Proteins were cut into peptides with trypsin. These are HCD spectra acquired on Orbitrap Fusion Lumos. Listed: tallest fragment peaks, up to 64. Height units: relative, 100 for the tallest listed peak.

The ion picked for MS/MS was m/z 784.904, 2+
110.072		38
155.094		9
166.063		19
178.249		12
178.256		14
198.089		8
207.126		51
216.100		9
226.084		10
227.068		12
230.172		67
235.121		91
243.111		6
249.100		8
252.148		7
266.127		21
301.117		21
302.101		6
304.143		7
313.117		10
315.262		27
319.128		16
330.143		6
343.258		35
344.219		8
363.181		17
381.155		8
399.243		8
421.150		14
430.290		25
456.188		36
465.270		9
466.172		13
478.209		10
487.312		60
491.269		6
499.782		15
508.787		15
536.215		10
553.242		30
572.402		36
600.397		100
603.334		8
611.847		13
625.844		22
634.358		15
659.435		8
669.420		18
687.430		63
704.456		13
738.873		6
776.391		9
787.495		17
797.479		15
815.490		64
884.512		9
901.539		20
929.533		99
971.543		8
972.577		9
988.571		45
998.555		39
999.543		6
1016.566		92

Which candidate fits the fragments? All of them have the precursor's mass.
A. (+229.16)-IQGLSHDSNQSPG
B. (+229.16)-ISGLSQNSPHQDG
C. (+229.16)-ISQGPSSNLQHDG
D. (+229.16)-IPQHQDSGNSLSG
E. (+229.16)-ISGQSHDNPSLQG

B - (+229.16)-ISGLSQNSPHQDG.

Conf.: very strong
Fragment ions: y3 319.13; y4 456.19; y5 553.24; b1 343.26; b2 430.29; b3 487.31; b4 600.40; b5 687.43; b6 815.49; b7 929.53; b8 1016.57; b10++ 625.84; y3-H2O 301.12; y3-NH3 302.10; y5-NH3 536.22; b5-H2O 669.42; b6-H2O 797.48; b8-H2O 998.56; b8-NH3 999.54; b12-NH3++ 738.87; a1 315.26; a4 572.40; a5 659.44; a6 787.50; a7 901.54; a8 988.57; parent-NH3++ 776.39; internal SQ-H2O 198.09; internal PH-CO 207.13; internal SQ 216.10; internal PH 235.12; internal QN 243.11; internal HQ 266.13; internal SQN 330.14; internal PHQ 363.18; internal HQD 381.16; internal PHQD 478.21; imm(H) 110.07; intact tag 230.17